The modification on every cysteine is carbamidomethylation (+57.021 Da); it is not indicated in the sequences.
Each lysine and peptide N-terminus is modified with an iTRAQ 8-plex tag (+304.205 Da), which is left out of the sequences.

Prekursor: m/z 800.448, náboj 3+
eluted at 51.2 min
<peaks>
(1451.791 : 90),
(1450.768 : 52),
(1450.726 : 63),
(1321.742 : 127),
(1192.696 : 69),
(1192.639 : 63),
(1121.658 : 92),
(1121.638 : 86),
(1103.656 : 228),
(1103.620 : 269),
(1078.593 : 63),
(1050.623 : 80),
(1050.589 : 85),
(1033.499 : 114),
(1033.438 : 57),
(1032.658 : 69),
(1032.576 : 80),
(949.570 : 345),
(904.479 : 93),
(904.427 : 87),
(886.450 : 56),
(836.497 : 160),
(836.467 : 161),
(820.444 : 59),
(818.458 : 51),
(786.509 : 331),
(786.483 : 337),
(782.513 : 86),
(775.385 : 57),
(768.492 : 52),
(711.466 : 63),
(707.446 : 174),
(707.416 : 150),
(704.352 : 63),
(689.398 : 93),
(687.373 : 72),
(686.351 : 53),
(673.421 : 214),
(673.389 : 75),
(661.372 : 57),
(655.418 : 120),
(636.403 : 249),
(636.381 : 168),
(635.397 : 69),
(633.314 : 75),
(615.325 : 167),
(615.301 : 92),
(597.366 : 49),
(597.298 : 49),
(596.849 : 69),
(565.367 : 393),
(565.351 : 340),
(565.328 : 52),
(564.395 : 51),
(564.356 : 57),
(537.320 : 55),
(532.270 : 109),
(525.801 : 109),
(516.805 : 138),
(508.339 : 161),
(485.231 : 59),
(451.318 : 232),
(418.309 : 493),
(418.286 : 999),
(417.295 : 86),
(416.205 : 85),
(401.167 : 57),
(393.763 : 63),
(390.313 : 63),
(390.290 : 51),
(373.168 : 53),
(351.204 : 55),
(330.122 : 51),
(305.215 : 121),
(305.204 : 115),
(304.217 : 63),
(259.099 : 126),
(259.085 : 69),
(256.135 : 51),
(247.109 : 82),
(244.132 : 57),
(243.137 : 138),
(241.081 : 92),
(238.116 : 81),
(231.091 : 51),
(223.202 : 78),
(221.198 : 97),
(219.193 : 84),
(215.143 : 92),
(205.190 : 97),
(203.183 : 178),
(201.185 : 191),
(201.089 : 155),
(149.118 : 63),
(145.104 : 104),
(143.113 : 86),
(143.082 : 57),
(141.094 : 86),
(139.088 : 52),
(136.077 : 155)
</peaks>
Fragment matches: 451.318 y1 +K; 508.339 y2 +G; 565.367 y3 +G; 636.403 y4 +A; 707.446 y5 +A; 836.497 y6 +E; 1078.593 y8 +EI; 673.421 b4; 786.509 b5 +I; 949.570 b6 +Y; 1050.623 b7 +T; 1121.658 b8 +A; 1192.696 b9 +A; 1321.742 b10 +E; 1450.768 b11 +E; 818.458 y6-H2O; 655.418 b4-H2O; 768.492 b5-H2O; 1103.656 b8-H2O; 244.132 internal-TAA; 401.167 internal-AAEE; 136.077 Imm-Y; 305.215 cleaved tag
Peptide call: LPGTIYTAAEEIEAAGGK (very strong, 99%)
Elemental formula: C93[13C]14H175N25[15N]2O34; Monoisotopic mass: 2398.3205 Da; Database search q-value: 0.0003; Protein match: Hydroxysteroid dehydrogenase-like protein 2 (HSDL2, A0ABI7WWQ2); Protein positions: 52-69; Species: Felis catus; Measured neutral mass: 2398.322 Da; Order not fixed by the main ion series: L1-T4

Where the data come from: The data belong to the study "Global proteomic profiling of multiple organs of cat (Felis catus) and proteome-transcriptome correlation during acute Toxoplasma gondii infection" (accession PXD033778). Species sampled: Felis catus. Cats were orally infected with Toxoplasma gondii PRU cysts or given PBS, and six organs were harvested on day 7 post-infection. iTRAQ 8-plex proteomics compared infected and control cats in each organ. Enzyme: trypsin. Mass spectrometer: TripleTOF 5600.